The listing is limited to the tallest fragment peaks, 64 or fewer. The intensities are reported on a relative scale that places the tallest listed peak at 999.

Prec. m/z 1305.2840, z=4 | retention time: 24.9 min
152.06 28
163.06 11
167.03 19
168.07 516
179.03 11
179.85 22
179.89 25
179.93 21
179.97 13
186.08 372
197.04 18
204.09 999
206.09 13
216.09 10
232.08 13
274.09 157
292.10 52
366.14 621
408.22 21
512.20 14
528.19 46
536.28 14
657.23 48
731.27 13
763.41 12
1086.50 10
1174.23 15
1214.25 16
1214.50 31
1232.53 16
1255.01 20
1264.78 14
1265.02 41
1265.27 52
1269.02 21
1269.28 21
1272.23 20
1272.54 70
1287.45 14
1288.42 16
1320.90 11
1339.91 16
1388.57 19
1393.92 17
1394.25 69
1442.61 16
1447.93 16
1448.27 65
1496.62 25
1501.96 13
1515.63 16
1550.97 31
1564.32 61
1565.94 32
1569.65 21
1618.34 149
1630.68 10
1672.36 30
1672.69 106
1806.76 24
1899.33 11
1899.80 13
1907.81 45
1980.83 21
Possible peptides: unknown

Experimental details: Digestion was done with trypsin. Note that fragmentation was by HCD.